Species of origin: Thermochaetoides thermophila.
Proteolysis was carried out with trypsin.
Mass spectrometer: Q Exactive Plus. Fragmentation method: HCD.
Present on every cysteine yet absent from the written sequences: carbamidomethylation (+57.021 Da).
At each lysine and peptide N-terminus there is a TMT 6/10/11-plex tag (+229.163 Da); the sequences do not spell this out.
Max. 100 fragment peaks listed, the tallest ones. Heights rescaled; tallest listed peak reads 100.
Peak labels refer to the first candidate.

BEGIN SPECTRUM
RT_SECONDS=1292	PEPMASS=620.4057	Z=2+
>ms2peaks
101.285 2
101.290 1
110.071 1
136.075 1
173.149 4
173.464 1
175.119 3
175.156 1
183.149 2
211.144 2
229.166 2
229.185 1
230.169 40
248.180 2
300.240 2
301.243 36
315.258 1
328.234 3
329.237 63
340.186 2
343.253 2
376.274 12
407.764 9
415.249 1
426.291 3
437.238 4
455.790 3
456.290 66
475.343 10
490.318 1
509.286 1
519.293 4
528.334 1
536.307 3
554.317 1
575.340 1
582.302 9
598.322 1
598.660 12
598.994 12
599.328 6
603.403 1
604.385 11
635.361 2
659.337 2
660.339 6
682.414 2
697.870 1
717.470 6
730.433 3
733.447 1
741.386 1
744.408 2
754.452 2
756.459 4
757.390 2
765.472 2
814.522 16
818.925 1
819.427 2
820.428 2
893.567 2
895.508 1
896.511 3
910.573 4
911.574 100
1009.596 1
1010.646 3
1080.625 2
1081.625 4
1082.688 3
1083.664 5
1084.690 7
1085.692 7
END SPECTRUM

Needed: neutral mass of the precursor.
1238.797 Da, which is the difference m/z − 1.00728 multiplied by 2.

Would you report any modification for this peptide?
No, none to report.

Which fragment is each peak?
* 183.149 = internal PL-CO
* 211.144 = internal PL
* 230.169 = whole tag
* 301.243 = a(1)
* 329.237 = b(1)
* 340.186 = internal PLE
* 376.274 = y(1)
* 407.764 = y(5)^2
* 426.291 = b(2)
* 437.238 = internal PPLE
* 456.290 = y(6)^2
* 475.343 = y(2)
* 536.307 = internal PPLEV
* 604.385 = y(3)
* 717.470 = y(4)
* 765.472 = b(5)
* 814.522 = y(5)
* 893.567 = y(6)-H2O
* 911.574 = y(6)

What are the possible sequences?
* VPPLEVK [99%]

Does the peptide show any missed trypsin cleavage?
None.